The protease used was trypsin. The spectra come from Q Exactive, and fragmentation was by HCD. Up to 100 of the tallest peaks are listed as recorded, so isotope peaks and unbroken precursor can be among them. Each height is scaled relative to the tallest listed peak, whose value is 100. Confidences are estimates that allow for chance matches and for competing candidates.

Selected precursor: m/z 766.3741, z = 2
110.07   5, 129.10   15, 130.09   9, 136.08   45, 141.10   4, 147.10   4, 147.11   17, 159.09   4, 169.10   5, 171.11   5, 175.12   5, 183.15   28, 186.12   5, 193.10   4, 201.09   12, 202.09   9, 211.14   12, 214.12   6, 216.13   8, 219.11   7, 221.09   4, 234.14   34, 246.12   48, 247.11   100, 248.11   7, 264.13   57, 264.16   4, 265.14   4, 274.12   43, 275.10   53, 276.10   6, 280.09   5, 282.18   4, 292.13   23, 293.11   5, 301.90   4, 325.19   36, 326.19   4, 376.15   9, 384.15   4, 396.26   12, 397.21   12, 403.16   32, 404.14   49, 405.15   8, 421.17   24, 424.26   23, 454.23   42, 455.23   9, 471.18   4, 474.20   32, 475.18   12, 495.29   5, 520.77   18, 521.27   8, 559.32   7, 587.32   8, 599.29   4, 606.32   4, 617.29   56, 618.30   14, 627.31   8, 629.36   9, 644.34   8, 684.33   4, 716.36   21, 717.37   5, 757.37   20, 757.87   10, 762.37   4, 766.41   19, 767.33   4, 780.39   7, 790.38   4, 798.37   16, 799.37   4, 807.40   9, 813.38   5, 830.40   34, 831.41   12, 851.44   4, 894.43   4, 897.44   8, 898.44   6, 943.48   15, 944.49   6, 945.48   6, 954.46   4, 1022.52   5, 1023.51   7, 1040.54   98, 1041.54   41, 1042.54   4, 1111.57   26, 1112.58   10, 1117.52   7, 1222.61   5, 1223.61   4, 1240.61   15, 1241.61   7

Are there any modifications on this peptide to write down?
No modifications to list.

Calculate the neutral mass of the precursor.
By the relation M = (m/z − 1.00728) × 2, M is 1530.734 Da.

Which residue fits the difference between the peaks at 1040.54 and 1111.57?
It works out to 71.03, which fits alanine (A) (residue mass 71.04).

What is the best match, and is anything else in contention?
  QYEAPLNVYGYSK: 0.99

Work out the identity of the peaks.
1040.54 y9
264.13 a2
617.29 y5
275.10 b2-NH3
404.14 b3-NH3
136.08 imm. Y
274.12 b2-H2O
454.23 y4
1041.54 y9 13C
325.19 internal PLN
830.40 y7
234.14 y2
403.16 b3-H2O
474.20 b4-H2O
183.15 internal PL-CO
1111.57 y10
421.17 b3
292.13 b2
424.26 internal PLNV
716.36 y6
757.37 precursor-H2O(2+)
520.77 y9(2+)
147.11 y1
798.37 b7-H2O
129.10 y1-H2O
1240.61 y11
943.48 y8
618.30 y5 13C
211.14 internal PL
475.18 b4-NH3
397.21 y3
201.09 internal EA
831.41 y7 13C
1112.58 y10 13C
757.87 precursor-H2O(2+) 13C
455.23 y4 13C
130.09 y1-NH3
897.44 b8-H2O
644.34 internal PLNVYG
521.27 y9(2+) 13C
587.32 internal PLNVY
216.13 y2-H2O
405.15 b3-NH3 13C
1241.61 y11 13C
1117.52 b10-H2O
1023.51 y9-NH3
276.10 b2-NH3 13C
898.44 b8-H2O 13C
214.12 internal NV
717.37 y6 13C
169.10 internal AP
186.12 internal NV-CO
813.38 y7-NH3
1222.61 y11-H2O
293.11 internal YE
1022.52 y9-H2O
1042.54 y9 13C2
326.19 internal PLN 13C
471.18 internal YGYS
384.15 internal YGY
1223.61 y11-H2O 13C
221.09 internal YG
684.33 b6-H2O
799.37 b7-H2O 13C
282.18 internal APL
141.10 internal AP-CO
193.10 internal YG-CO
265.14 a2 13C

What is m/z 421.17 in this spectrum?
Assignment for m/z 421.17: b3, i.e. the first 3 residues (QYE), charge 1+.

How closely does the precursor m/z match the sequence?
The computed m/z is 766.3750; the error is therefore -1.2 ppm.

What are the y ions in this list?
y1, y2, y3, y4, y5, y6, y7, y8, y9, y10 and y11.

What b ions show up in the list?
b2 and b3.